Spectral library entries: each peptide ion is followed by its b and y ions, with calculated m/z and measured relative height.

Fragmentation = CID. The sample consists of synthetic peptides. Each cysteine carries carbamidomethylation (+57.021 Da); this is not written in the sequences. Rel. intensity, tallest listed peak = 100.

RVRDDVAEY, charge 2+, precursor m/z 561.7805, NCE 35
182.081(3) (y1+)
256.177(3) (b2+)
264.156(31) (b4++)
311.124(3) (y2+)
321.670(100) (b5++)
371.204(14) (b6++)
382.161(3) (y3+)
406.722(19) (b7++)
412.278(5) (b3+)
434.196(1) (y7++)
471.244(58) (b8++)
527.305(20) (b4+)
596.256(4) (y5+)
642.332(9) (b5+)
711.283(1) (y6+)
741.400(1) (b6+)
812.437(1) (b7+)
867.384(1) (y7+)
941.480(1) (b8+)
966.453(2) (y8+)

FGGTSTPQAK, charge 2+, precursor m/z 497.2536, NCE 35
147.113(3) (y1+)
205.097(23) (b2+)
218.150(7) (y2+)
262.119(16) (b3+)
272.658(1) (y5++)
316.174(1) (y6++)
346.208(5) (y3+)
363.166(25) (b4+)
366.698(1) (y7++)
395.209(4) (y8++)
423.719(10) (y9++)
443.261(73) (y4+)
450.198(23) (b5+)
544.309(100) (y5+)
551.246(10) (b6+)
631.341(82) (y6+)
648.299(1) (b7+)
732.389(20) (y7+)
776.357(5) (b8+)
789.410(40) (y8+)
846.432(23) (y9+)
847.394(15) (b9+)

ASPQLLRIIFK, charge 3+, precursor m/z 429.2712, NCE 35
147.113(1) (y1+)
159.076(14) (b2+)
204.136(1) (y3++)
294.181(1) (y2+)
338.729(1) (y5++)
383.732(1) (b7++)
384.188(1) (b4+)
395.271(1) (y6++)
407.265(1) (y3+)
440.274(1) (b8++)
451.813(1) (y7++)
496.816(1) (b9++)
497.272(1) (b5+)
515.842(2) (y8++)
520.349(1) (y4+)
564.369(100) (y9++)
570.350(1) (b10++)
607.885(4) (y10++)
610.356(1) (b6+)
676.450(1) (y5+)
789.535(1) (y6+)
879.541(1) (b8+)
902.619(1) (y7+)

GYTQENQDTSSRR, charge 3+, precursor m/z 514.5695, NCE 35
166.114(1) (y2++)
175.119(1) (y1+)
209.630(1) (y3++)
221.092(13) (b2+)
253.146(1) (y4++)
303.670(37) (y5++)
322.140(11) (b3+)
331.220(1) (y2+)
361.183(4) (y6++)
425.212(3) (y7++)
450.198(2) (b4+)
482.234(30) (y8++)
505.284(4) (y4+)
546.755(98) (y9++)
579.241(3) (b5+)
606.332(1) (y5+)
610.784(54) (y10++)
661.308(100) (y11++)
684.295(2) (b12++)
693.284(1) (b6+)
721.359(1) (y6+)
821.342(1) (b7+)
936.369(1) (b8+)

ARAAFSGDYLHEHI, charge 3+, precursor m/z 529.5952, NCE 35
228.146(7) (b2+)
259.148(1) (b5++)
268.135(14) (y4++)
269.161(19) (y2+)
299.183(3) (b3+)
302.664(4) (b6++)
324.677(11) (y5++)
331.174(2) (b7++)
370.220(10) (b4+)
388.688(5) (b8++)
398.203(32) (y3+)
406.208(53) (y6++)
463.722(25) (y7++)
470.220(21) (b9++)
492.233(52) (y8++)
517.288(72) (b5+)
535.262(17) (y4+)
595.291(26) (b11++)
604.320(12) (b6+)
609.283(93) (y10++)
644.801(2) (y11++)
648.346(50) (y5+)
659.812(63) (b12++)
661.342(16) (b7+)
680.320(8) (y12++)
728.342(100) (b13++)
758.371(4) (y13++)
776.369(78) (b8+)
811.410(13) (y6+)
926.437(6) (y7+)
939.432(32) (b9+)
983.458(4) (y8+)
1052.516(15) (b10+)
1070.490(1) (y9+)
1189.575(2) (b11+)
1217.559(1) (y10+)
1288.596(1) (y11+)
1318.617(2) (b12+)

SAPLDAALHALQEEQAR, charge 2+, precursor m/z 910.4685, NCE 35
256.129(1) (b3+)
369.213(2) (b4+)
374.215(4) (y3+)
472.743(1) (y8++)
474.251(1) (b10++)
484.240(1) (b5+)
503.257(9) (y4+)
530.793(1) (b11++)
541.273(3) (y9++)
555.277(1) (b6+)
594.822(1) (b12++)
597.815(1) (y10++)
626.314(3) (b7+)
632.300(11) (y5+)
633.333(5) (y11++)
668.852(11) (y12++)
723.865(1) (b14++)
726.365(7) (y13++)
739.398(4) (b8+)
760.358(17) (y6+)
782.908(1) (y14++)
787.894(1) (b15++)
823.413(4) (b16++)
831.434(100) (y15++)
866.952(2) (y16++)
873.442(31) (y7+)
876.457(19) (b9+)
944.480(53) (y8+)
947.495(14) (b10+)
1060.579(10) (b11+)
1081.538(79) (y9+)
1188.637(5) (b12+)
1194.623(29) (y10+)
1265.660(16) (y11+)
1317.680(5) (b13+)
1336.697(10) (y12+)
1446.722(3) (b14+)
1451.724(5) (y13+)
1564.808(1) (y14+)
1574.781(1) (b15+)
1645.818(2) (b16+)
1661.861(1) (y15+)